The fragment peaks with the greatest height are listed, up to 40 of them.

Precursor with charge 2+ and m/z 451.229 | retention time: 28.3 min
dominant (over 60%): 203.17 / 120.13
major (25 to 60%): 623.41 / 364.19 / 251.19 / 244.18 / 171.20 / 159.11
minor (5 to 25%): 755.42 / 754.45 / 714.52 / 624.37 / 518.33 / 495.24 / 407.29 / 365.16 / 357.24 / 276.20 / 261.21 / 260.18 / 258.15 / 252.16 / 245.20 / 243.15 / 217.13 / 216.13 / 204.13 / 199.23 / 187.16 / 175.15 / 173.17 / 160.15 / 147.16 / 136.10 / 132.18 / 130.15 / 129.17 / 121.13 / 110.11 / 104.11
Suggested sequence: FMSEFLK, 99%
Modified residues: none
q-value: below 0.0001
Neutral mass: 900.443 Da
Order not shown by the fragments: S3-E4
Ion assignments:
104.11 → immonium M
129.17 → y1-H2O+
147.16 → y1+
243.15 → y2-NH3+
251.19 → a2+
260.18 → y2+
407.29 → y3+
495.24 → b4+
518.33 → y4-H2O+
623.41 → y5+
624.37 → y5+ isotope
754.45 → y6+
755.42 → b6+

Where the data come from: Taxon: Nitrosopumilus maritimus SCM1. Sample details: strain: SCM1; material: whole cells; medium: trace metal clean medium with 1 mM ammonia. The peptides come from proteins digested with trypsin. Instrument used: Orbitrap Fusion. Fragment tolerance: 0.5 m/z.